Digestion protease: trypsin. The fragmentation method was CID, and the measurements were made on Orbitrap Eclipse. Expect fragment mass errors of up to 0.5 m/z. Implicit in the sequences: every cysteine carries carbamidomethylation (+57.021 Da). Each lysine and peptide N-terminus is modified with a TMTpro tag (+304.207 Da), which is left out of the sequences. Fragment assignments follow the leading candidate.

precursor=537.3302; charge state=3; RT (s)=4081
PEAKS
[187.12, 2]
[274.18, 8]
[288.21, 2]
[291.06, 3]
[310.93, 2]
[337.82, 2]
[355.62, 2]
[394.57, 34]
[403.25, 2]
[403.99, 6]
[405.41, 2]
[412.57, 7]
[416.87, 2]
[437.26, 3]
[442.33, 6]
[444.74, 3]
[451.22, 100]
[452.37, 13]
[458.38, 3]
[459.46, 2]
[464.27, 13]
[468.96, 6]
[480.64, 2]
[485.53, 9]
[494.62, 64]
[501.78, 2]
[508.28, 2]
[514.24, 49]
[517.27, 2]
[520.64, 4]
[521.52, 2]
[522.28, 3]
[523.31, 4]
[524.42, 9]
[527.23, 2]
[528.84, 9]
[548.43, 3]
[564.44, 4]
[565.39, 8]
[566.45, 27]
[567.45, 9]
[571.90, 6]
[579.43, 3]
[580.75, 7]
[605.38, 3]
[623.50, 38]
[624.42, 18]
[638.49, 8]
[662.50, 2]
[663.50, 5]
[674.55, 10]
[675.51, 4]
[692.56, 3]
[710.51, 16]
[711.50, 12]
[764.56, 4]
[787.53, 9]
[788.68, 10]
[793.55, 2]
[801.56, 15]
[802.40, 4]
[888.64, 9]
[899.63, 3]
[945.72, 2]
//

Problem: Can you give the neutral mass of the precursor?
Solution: 1608.969 Da, i.e. (m/z − 1.00728) × 3.

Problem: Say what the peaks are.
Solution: y2 at 566.45; y3 at 623.50; y4 at 710.51; y5^2+ at 412.57; y6^2+ at 468.96; b4 at 674.55; b5 at 787.53; b5^2+ at 394.57; b7^2+ at 494.62; y2-H2O at 548.43; y4-H2O at 692.56; b7-H2O^2+ at 485.53; b8-H2O^2+ at 514.24; b6^2+ or y1 at 451.22; y2 M+1 at 567.45; y3 M+1 at 624.42; b4 M+1 at 675.51

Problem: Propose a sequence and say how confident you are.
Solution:
1. VQAAILSGDK (0.99)

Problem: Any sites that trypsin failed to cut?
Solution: No.